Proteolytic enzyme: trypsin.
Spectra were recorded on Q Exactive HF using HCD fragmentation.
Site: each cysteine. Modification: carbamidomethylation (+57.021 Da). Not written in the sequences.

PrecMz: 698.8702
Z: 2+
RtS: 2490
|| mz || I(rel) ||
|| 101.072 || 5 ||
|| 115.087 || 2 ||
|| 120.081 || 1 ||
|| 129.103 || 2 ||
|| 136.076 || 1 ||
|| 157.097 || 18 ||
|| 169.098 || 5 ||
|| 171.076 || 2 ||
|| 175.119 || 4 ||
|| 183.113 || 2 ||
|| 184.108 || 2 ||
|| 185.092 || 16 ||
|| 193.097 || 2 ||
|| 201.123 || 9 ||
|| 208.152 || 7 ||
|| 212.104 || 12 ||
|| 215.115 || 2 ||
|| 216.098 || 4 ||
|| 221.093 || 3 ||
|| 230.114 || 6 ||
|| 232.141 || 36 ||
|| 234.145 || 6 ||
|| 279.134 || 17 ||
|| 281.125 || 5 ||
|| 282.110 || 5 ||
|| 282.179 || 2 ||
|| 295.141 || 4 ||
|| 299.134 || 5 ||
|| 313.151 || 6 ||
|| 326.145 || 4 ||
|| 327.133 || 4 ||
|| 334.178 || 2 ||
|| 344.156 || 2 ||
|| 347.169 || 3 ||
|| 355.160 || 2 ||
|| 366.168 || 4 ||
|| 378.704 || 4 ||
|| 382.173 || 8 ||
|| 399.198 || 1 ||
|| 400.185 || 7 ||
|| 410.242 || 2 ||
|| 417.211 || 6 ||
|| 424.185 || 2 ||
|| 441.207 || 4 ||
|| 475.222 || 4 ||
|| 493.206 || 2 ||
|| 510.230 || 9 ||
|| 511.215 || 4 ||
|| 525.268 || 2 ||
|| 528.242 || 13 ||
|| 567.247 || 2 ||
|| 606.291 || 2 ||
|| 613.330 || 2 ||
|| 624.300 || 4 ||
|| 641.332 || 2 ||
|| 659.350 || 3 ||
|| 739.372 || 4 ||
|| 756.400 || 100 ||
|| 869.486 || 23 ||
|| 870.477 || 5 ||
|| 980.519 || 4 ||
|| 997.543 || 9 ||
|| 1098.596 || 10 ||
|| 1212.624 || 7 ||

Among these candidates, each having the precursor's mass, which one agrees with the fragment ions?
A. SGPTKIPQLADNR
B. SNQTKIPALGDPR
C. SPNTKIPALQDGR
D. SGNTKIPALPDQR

Best fit: C

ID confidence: 90%
Fragment matches:
mz,ion
101.072,imm. Q
157.097,a2
169.098,int PA
175.119,y1
184.108,int PN-CO
185.092,b2
212.104,int PN
215.115,y2-NH3
216.098,int NT
232.141,y2
281.125,b3-H2O
282.110,b3-NH3
282.179,int IPA
295.141,int PNT-H2O
299.134,b3
313.151,int PNT
347.169,y3
378.704,y7²⁺
382.173,b4-H2O
400.185,b4
410.242,int PALQ
475.222,y4
525.268,int PALQD
641.332,y6-H2O
659.350,y6
739.372,y7-NH3
756.400,y7
869.486,y8